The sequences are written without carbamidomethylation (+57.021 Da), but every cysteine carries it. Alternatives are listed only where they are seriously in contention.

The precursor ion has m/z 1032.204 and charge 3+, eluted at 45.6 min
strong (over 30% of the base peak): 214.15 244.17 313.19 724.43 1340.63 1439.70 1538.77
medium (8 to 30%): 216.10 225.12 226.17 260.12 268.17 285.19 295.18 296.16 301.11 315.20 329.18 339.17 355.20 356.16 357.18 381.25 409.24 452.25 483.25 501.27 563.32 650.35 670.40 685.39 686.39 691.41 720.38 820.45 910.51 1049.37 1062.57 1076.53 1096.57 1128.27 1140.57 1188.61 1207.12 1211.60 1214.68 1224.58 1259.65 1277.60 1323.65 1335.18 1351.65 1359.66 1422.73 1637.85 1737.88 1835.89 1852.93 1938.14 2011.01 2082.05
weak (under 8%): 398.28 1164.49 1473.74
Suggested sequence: QLAISTALQSASANTVVVEDFEEKFTAPK (99%)
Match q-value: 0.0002; Source protein: Large ribosomal subunit protein uL4c (LOC112275646, A0A2K1II13); Residues: 176-204; Stretches of unproven order: Q1-A3, S5-A7, L8-S10, S12-A13, N14-T15, F21-E22, F25-T26, P28-K29
Annotation:
- y13, 1538.77
- y12, 1439.70
- y11, 1340.63
- b3, 313.19
- y2, 244.17
- a2, 214.15
- y9, 1096.57
- y16, 1852.93
- b4-17, 409.24
- y10, 1211.60
- y14, 1637.85
- y18, 2011.01
- y6, 691.41
- b2-17, 225.12
- b3-17, 296.16
- y7, 820.45
- b3-18, 295.18
- y5, 563.32
- y25^2, 1335.18
- y21-17^2, 1140.57
- y16-17, 1835.89
- b7, 685.39
- y20-17^2, 1076.53
- y3, 315.20
- int STA, 260.12
- y19, 2082.05
- int QS, 216.10
- a3, 285.19
- int LQS, 329.18

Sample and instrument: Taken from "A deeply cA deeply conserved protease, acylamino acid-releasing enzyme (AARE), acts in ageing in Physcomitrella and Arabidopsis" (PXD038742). The study examines the role of acylamino acid-releasing enzymes (AARE), proteases acting on oxidized proteins, in plant ageing in the moss Physcomitrella and in Arabidopsis. Proteomics here covers immunoprecipitations of Citrine-tagged PpAARE isoforms from Physcomitrella protonema to identify the tagged protein and its interaction partners, including other AARE isoforms. Conditions of this sample: organism: Physcomitrella patens. The protein sample was treated with trypsin for digestion. Acquisition instrument: Q Exactive.